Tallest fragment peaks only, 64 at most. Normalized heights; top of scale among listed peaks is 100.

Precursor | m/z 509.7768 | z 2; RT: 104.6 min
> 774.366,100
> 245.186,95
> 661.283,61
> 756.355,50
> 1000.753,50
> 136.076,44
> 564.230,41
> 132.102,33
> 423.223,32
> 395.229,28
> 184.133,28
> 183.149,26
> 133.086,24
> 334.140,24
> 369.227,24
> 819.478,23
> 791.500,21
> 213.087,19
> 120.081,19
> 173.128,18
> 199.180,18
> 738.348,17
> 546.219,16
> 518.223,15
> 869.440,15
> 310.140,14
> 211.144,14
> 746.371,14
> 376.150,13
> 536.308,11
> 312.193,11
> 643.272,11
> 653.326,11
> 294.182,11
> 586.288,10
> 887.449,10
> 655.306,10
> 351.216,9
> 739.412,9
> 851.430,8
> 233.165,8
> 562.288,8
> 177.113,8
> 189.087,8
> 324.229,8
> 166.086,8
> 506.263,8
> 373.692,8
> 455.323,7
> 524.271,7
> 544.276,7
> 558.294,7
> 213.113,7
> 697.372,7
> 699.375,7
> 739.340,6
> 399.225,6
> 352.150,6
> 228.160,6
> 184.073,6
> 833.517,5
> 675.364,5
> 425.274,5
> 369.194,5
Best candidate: TSYPDPILL
Probability correct: 99%
Mods: none
Formula: C48H75N9O15
Theoretical neutral mass: 1017.5383 Da
Share of listed intensity explained: 58%
Cleavages seen: 6 of 8
Source protein: Tumor necrosis factor ligand superfamily member 10 (TNFSF10, P50591)
Position in protein: 214-222
Taxon: Homo sapiens
Neutral mass: 1017.539 Da
Order not shown by the fragments: T1-S2, P4-D5
Explained peaks:
132.10 → y(1)
136.08 → imm. Y
183.15 → internal PI-CO
189.09 → b(2)
211.14 → internal PI
213.09 → internal PD
245.19 → y(2)
310.14 → internal PDP
324.23 → internal PIL
334.14 → b(3)-H2O
352.15 → b(3)
376.15 → internal YPD
423.22 → internal PDPI
455.32 → y(4)
536.31 → internal PDPIL
546.22 → b(5)-H2O
564.23 → b(5)
643.27 → b(6)-H2O
661.28 → b(6)
746.37 → a(7)
756.36 → b(7)-H2O
774.37 → b(7)
869.44 → b(8)-H2O
887.45 → b(8)

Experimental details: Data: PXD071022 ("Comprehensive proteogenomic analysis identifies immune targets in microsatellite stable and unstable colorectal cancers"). Taxonomy: Homo sapiens. Conditions of this sample: material: primary tumor tissue (colon); clinical group: gastrointestinal stromal tumor; extract: HLA class I peptides (W6/32 immunoprecipitation). Undigested sample; no protease applied. What were the spectra measured on? Orbitrap Ascend.